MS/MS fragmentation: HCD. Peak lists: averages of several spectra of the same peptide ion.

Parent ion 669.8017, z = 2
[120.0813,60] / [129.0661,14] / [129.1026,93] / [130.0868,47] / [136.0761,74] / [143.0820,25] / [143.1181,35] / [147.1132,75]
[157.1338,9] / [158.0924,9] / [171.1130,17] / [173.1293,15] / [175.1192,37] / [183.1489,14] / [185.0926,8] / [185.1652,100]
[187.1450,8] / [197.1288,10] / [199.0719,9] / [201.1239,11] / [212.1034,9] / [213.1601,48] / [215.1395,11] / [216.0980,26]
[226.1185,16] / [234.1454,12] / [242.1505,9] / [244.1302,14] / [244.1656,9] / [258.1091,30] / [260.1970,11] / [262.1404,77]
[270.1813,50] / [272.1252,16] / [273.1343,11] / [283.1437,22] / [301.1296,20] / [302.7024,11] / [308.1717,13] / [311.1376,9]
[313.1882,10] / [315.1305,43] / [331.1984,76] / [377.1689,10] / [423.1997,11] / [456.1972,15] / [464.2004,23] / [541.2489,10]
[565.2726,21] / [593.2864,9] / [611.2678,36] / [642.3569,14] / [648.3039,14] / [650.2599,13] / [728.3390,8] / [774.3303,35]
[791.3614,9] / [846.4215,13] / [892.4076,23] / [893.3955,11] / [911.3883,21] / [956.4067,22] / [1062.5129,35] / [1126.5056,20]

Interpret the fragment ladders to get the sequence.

The precursor sits at m/z 669.8017 with charge 2+, so the neutral mass is 1337.589 Da.

The y series goes from the C-terminus, and its starting value is water plus a proton (19.018):
y1 147.1132: +128.0954 = K
y2 262.1404: +115.0272 = D
y3 377.1689: +115.0285 = D
y4 464.2004: +87.0315 = S
y5 611.2678: +147.0674 = F
y6 774.3303: +163.0625 = Y
y7 911.3883: +137.0580 = H
The last y ion falls 427.21 short of MH+, which corresponds to a gap, not read here

b ladder (N-terminus first), start = proton (1.007):
b ion 143.0820: +142.0747 = perhaps A + A
b ion 258.1091: +115.0271 = D
b ion 315.1305: +57.0214 = G
b ion 565.2726: +250.1421 = perhaps H + L/I (order unknown)
b ion 728.3390: +163.0664 = Y

Given the precursor mass, the b ion at 315.1305 and the y ion at 911.3883 break bonds that are 113.08 apart: L/I

So far the sequence reads [142.0747]DGLHYFSDDK, with masses in place of the unread parts. L stands for leucine or isoleucine, which have the same mass.

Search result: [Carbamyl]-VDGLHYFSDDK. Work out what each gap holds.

[Carbamyl]-V weighs 142.074, for the gap of 142.0747.
The peptide's calculated mass is 1337.589 Da.

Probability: 99%
What each peak is: 129.1026 -> y1-H2O | 262.1404 -> y2 | 147.1132 -> y1 | 136.0761 -> Imm-Y | 120.0813 -> Imm-F | 130.0868 -> y1-NH3 | 315.1305 -> b3 | 611.2678 -> y5 | 143.1181 -> GL-CO internal | 774.3303 -> y6 | 258.1091 -> b2 | 143.0820 -> b1 | 464.2004 -> y4 | 283.1437 -> b5++ | 565.2726 -> b5 | 911.3883 -> y7 | 301.1296 -> HY internal | 171.1130 -> GL internal | 456.1972 -> y7++ | 244.1302 -> y2-H2O | 308.1717 -> GLH internal | 273.1343 -> HY-CO internal | 423.1997 -> DGLH internal | 377.1689 -> y3 | 541.2489 -> y9++ | 311.1376 -> YF internal | 728.3390 -> b6